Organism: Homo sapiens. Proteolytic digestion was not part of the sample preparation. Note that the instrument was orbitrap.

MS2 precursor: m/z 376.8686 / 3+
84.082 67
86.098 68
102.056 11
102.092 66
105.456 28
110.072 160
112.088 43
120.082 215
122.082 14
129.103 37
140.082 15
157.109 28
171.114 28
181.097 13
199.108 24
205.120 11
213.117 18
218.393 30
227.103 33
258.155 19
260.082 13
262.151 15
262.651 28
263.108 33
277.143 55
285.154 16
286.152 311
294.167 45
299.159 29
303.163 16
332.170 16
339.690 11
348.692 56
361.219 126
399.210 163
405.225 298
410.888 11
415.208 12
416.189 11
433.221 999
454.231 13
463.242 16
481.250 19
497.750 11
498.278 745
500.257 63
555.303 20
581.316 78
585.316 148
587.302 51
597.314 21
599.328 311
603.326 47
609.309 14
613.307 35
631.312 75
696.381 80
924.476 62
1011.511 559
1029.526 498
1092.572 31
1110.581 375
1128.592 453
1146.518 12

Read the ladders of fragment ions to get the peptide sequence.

Precursor (3+) at m/z 376.8686: neutral mass 1127.584 Da.

y ladder, read from the C-terminal end, beginning with water plus a proton (19.018):
y2 205.120: +186.102 = a gap, perhaps S + V
y3 361.219: +156.099 = R
y4 498.278: +137.059 = H
y5 599.328: +101.050 = T
y6 696.381: +97.053 = P
Last y ion to MH+: 432.21 = an unread stretch

b series, read from the N-terminus, starting from a proton (1.007):
b2 286.152: +285.145 = a gap, perhaps E + R, or V + W
b3 433.221: +147.069 = F
b5 631.312: +198.091 = a gap, perhaps P + T
b7 924.476: +293.164 = a gap, perhaps H + R
b8 1011.511: +87.035 = S
Difference between MH+ less water and the last b ion: 99.07 = V

What the steps support is {285.145}FPTHRSV; they leave the rest open.

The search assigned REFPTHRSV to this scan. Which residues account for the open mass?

285.145 = RE (calculated 285.144)
Calculated mass 1127.584 Da; observed 1127.584 Da.

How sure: high, 99%
Fragment annotation: 102.056 -> immonium E; 110.072 -> immonium H; 112.088 -> immonium R-NH3; 120.082 -> immonium F; 171.114 -> internal PT-CO; 181.097 -> internal PT-H2O; 199.108 -> internal PT; 205.120 -> y2; 258.155 -> a2; 286.152 -> b2; 294.167 -> internal HR; 339.690 -> y6-H2O 2+; 348.692 -> y6 2+; 361.219 -> y3; 405.225 -> a3; 415.208 -> b3-H2O; 416.189 -> b3-NH3; 433.221 -> b3; 454.231 -> b7-NH3 2+; 481.250 -> y4-NH3; 497.750 -> b8-NH3 2+; 498.278 -> y4; 581.316 -> y5-H2O; 599.328 -> y5; 603.326 -> a5; 613.307 -> b5-H2O; 631.312 -> b5; 696.381 -> y6; 924.476 -> b7; 1011.511 -> b8; 1128.592 -> prec